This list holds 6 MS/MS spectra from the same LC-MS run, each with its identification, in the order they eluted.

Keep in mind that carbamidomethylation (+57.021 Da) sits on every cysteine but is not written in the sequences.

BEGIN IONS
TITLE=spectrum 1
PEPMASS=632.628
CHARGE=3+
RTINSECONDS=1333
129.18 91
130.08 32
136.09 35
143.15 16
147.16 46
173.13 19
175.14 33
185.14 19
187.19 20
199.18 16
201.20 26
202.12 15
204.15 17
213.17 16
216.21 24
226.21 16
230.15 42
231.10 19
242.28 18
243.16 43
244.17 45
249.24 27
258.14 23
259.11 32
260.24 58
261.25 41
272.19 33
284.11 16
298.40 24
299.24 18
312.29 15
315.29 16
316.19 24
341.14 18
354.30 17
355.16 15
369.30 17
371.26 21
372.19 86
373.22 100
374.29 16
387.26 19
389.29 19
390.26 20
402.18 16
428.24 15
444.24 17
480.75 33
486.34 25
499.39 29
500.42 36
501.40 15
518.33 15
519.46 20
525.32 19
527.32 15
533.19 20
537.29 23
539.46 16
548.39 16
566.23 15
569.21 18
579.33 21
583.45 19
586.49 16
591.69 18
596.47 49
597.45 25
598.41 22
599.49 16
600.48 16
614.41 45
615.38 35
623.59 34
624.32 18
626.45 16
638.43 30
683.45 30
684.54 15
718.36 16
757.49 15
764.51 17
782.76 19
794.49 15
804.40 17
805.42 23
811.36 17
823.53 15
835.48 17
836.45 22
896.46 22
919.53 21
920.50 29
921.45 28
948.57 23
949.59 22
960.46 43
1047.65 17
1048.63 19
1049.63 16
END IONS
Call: EGEGAEAASPGEQSPPVQR (99%)
Observed mass: 1894.862 Da | Stretches of unproven order: E1-E3, E6-Q13, P16-Q18
Ion assignments:
mz,ion
175.14,y1
499.39,y4
596.47,y5
683.45,y6
316.19,b3
373.22,b4
444.24,b5
794.49,y7-NH3
374.29,b4 iso1
597.45,y5 iso1
684.54,y6 iso1

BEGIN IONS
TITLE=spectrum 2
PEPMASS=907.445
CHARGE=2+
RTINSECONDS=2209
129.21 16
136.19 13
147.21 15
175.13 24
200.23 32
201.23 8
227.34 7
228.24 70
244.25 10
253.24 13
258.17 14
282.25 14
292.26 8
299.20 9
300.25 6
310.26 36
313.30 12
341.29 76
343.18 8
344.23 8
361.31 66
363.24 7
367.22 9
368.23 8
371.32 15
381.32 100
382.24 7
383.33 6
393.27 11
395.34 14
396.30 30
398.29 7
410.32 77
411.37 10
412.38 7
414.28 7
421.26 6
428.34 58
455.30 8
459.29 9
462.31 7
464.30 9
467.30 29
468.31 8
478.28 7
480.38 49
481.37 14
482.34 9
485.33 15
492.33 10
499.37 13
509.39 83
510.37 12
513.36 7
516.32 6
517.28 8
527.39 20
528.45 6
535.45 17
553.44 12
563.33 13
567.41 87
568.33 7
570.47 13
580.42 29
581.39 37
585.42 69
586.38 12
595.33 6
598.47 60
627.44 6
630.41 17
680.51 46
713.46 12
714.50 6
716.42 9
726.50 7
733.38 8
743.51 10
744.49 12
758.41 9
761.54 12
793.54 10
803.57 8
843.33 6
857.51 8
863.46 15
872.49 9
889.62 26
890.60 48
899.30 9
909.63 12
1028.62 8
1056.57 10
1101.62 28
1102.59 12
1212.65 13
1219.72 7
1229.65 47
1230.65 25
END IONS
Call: IREADQPFVYYQER (90%)
Protein match: Talin (A0A913YQ65) | Observed mass: 1812.875 Da | Stretches of unproven order: I1-D5, P7-F8, Y11-E13
Ion assignments:
mz,ion
175.13,y1
595.33,y4
758.41,y5
857.51,y6
1101.62,y8
1229.65,y9
585.42,b5
713.46,b6
1056.57,b9
1219.72,b10
414.28,y3-H2O
1212.65,y9-NH3
253.24,b2-NH3
381.32,b3-H2O
567.41,b5-H2O
371.32,a3
1028.62,a9
136.19,Imm-Y
586.38,b5 iso1
714.50,b6 iso1
1102.59,y8 iso1
1230.65,y9 iso1

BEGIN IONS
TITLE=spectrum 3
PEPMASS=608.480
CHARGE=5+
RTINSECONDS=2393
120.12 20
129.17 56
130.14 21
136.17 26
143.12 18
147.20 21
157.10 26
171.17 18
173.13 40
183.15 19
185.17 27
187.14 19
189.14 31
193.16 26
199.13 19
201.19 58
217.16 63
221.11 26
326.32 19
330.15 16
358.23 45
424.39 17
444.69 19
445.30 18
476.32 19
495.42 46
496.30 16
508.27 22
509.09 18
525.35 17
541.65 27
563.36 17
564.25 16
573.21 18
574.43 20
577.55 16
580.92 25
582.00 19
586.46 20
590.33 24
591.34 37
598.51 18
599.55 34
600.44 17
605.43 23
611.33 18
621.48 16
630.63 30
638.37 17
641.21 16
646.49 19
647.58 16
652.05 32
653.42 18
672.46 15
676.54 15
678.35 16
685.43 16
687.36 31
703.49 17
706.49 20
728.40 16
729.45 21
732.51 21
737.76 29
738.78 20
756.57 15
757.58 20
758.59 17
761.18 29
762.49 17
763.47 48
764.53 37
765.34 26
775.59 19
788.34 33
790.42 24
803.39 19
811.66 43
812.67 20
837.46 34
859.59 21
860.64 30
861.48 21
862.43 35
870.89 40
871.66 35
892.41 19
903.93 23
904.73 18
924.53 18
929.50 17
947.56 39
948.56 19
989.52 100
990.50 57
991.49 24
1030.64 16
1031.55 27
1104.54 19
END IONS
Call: ISEVTFAHELGHGFGSQHDPEGTCSPGGK (99%)
Protein match: ADAM10 endopeptidase (A0A913XV00) | Observed mass: 3037.364 Da | Stretches of unproven order: I1-S2, A7-H12, G13-F14, G15-H18, E21-G22, P26-G28
Ion assignments:
mz,ion
147.20,y1
358.23,y4
445.30,y5
605.43,y6
706.49,y7
892.41,y9
989.52,y10
495.42,y10²⁺
1104.54,y11
757.58,y15²⁺
859.59,y17²⁺
788.34,y23³⁺
837.46,y24³⁺
870.89,y25³⁺
201.19,b2
330.15,b3
129.17,y1-H2O
183.15,b2-H2O
173.13,a2
763.47,y8 or b14²⁺
120.12,Imm-F
990.50,y10 iso1

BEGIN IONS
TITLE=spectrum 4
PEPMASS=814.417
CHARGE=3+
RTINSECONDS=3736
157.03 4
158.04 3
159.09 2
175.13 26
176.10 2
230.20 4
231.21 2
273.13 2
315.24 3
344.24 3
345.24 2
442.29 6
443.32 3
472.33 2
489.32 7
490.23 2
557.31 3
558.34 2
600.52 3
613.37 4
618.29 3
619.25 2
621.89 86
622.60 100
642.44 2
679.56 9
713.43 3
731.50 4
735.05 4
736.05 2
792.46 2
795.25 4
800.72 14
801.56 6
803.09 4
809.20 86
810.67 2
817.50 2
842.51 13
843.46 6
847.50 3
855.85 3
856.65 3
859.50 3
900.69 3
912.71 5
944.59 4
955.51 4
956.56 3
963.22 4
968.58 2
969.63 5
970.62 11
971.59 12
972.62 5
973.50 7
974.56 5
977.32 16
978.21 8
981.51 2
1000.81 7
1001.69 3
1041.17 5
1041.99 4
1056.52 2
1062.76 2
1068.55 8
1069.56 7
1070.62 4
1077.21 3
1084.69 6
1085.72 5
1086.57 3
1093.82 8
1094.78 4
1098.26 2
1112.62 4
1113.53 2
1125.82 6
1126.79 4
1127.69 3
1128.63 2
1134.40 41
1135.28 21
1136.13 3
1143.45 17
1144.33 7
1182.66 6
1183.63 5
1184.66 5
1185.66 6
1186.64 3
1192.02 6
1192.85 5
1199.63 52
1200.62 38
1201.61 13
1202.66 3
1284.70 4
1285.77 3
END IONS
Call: RVGELSAELEDLRNQLEQADR (99%)
Observed mass: 2440.229 Da | Stretches of unproven order: V2-E4, L5-S6, A7-E8, L9-E10, L12-R13, Q18-D20
Ion assignments:
mz,ion
175.13,y1
489.32,y4
618.29,y5
731.50,y6
859.50,y7
973.50,y8
621.89,y10²⁺
679.56,y11²⁺
800.72,y13²⁺
1143.45,y20²⁺
442.29,b4
642.44,b6
842.51,b8
1199.63,b11
977.32,b17²⁺
1134.40,b20²⁺
273.13,y2-NH3
1112.62,y9-NH3
490.23,y4 iso1
843.46,b8 iso1
974.56,y8 iso1
1113.53,y9-NH3 iso1
1200.62,b11 iso1

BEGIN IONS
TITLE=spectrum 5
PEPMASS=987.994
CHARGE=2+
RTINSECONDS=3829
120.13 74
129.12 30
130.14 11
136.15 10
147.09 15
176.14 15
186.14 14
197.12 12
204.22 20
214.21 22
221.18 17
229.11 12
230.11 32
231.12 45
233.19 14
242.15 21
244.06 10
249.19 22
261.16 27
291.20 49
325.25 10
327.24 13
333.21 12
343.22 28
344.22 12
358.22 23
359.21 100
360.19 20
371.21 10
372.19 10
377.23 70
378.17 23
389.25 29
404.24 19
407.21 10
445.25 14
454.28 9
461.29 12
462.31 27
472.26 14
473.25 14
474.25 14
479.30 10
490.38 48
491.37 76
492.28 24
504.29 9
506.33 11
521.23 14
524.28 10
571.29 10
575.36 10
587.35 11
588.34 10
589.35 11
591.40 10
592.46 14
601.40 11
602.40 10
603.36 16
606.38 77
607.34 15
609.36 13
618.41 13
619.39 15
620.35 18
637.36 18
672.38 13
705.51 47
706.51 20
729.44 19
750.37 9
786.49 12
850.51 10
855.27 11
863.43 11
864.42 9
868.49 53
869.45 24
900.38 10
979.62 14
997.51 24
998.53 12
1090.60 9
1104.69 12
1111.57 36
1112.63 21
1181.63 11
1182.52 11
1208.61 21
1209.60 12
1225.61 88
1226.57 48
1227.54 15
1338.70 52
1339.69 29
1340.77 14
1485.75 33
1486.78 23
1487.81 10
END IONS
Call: FTQLFINNEYVDSLSGK (99%)
Observed mass: 1973.973 Da | Stretches of unproven order: F1-T2
Ion assignments:
mz,ion
147.09,y1
204.22,y2
291.20,y3
404.24,y4
491.37,y5
606.38,y6
705.51,y7
868.49,y8
997.51,y9
1111.57,y10
1225.61,y11
1338.70,y12
1485.75,y13
249.19,b2
377.23,b3
490.38,b4
637.36,b5
750.37,b6
129.12,y1-H2O
186.14,y2-H2O
589.35,y6-NH3
850.51,y8-H2O
1208.61,y11-NH3
231.12,b2-H2O
359.21,b3-H2O
472.26,b4-H2O
473.25,b4-NH3
619.39,b5-H2O
620.35,b5-NH3
1090.60,b9-NH3
221.18,a2
462.31,a4
609.36,a5
136.15,Imm-Y
378.17,b3 iso1
492.28,y5 iso1
607.34,y6 iso1
706.51,y7 iso1
869.45,y8 iso1
998.53,y9 iso1
1112.63,y10 iso1
1209.60,y11-NH3 iso1
1226.57,y11 iso1
1339.69,y12 iso1
1486.78,y13 iso1

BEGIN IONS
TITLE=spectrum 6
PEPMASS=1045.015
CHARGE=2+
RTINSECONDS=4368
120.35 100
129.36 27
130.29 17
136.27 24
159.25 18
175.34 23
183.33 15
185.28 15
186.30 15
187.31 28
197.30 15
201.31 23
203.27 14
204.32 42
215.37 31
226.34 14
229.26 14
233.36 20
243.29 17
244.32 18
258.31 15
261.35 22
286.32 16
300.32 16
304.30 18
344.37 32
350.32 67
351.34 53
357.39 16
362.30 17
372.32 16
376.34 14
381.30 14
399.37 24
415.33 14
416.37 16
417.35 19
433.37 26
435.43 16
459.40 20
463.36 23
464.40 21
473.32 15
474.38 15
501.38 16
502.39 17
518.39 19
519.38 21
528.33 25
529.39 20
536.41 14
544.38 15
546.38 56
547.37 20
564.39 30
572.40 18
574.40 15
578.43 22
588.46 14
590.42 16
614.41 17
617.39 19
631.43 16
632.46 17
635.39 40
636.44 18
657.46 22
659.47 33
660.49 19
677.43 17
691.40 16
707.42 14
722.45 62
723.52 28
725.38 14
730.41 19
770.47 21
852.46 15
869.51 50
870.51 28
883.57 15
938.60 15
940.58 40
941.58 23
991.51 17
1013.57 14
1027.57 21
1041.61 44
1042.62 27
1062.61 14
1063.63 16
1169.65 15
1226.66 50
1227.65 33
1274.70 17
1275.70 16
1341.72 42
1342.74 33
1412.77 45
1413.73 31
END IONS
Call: SDFLTLADGQTAFSGNLFGK (99%)
Protein match: CUB and zona pellucida-like domain-containing protein 1 (A0A913YRR3) | Observed mass: 2088.015 Da | Stretches of unproven order: S1-D2, L17-F18, G19-K20
Ion assignments:
mz,ion
204.32,y2
464.40,y4
578.43,y5
635.39,y6
722.45,y7
869.51,y8
940.58,y9
1041.61,y10
1169.65,y11
1226.66,y12
1341.72,y13
1412.77,y14
203.27,b2
350.32,b3
463.36,b4
564.39,b5
677.43,b6
617.39,y6-H2O
852.46,y8-NH3
546.38,b5-H2O
659.47,b6-H2O
730.41,b7-H2O
536.41,a5
120.35,Imm-F
547.37,b5-H2O iso1
636.44,y6 iso1
723.52,y7 iso1
870.51,y8 iso1
941.58,y9 iso1
1042.62,y10 iso1
1227.65,y12 iso1
1342.74,y13 iso1
1413.73,y14 iso1

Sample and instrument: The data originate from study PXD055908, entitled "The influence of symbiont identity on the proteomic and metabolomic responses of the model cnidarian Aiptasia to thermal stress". Sample origin: Exaiptasia diaphana. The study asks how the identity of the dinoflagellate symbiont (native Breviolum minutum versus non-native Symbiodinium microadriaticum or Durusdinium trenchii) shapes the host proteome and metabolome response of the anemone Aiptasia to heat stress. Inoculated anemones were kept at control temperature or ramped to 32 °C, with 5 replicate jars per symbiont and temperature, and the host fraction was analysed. Conditions of this sample: material: host tissue fraction (symbionts removed). Digested with trypsin. These are HCD spectra acquired on Orbitrap Fusion Lumos. Fragment tolerance: 0.5 m/z.